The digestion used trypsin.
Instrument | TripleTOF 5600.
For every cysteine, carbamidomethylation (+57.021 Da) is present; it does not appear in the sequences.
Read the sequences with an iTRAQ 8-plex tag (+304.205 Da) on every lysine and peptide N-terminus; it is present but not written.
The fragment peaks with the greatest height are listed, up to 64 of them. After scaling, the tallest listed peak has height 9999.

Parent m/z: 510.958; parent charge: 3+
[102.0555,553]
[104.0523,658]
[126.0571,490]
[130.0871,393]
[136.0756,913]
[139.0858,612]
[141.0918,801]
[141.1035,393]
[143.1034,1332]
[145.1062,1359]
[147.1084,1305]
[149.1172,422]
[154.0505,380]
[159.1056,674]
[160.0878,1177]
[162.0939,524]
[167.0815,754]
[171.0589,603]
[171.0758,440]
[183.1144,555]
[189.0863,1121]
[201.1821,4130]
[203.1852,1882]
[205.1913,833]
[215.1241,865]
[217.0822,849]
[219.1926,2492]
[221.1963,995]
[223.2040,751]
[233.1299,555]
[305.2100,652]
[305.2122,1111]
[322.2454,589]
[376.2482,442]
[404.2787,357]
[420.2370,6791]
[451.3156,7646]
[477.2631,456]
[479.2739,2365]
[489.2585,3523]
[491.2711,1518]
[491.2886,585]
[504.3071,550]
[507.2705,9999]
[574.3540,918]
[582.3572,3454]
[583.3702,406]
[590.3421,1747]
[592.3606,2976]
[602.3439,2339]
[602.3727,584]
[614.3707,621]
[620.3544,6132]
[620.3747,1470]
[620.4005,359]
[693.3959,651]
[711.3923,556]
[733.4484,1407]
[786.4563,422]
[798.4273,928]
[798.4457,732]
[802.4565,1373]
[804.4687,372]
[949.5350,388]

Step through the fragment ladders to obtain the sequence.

The precursor at m/z 510.958, charge 3+, has a neutral mass of 1529.852 Da.

Take water plus a proton (19.018) as the start and read the y series from the C-terminus:
y1 451.3156: +432.2978 = K(+304.21)
y2 582.3572: +131.0416 = M
y3 711.3923: +129.0351 = E
y4 798.4273: +87.0350 = S
From the last y ion up to MH+: 732.43 = an open gap

From a start of one proton (1.007), the b ions read from the N-terminal end:
b1 420.2370: +419.2297 = D with the terminal +304.21
b2 507.2705: +87.0335 = S
b3 620.3544: +113.0839 = L/I

Between the cleavages of b 620.3544 and y 798.4273, by the precursor mass: 113.09 = L/I

Match = DSILSEMK, mass (calc.) = 1529.858 Da. The masses do not tell L from I, so that choice is not read from the ladders.

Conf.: secure
Peak labels: 102.0555 (E immonium), 104.0523 (M immonium), 189.0863 (int SE-CO), 217.0822 (int SE), 305.2122 (tag ion), 420.2370 (b(1)+), 451.3156 (y(1)+), 479.2739 (a(2)+), 489.2585 (b(2)-H2O+), 507.2705 (b(2)+), 582.3572 (y(2)+), 592.3606 (a(3)+), 602.3439 (b(3)-H2O+), 620.3544 (b(3)+), 693.3959 (y(3)-H2O+), 711.3923 (y(3)+), 798.4273 (y(4)+), 802.4565 (b(5)-H2O+)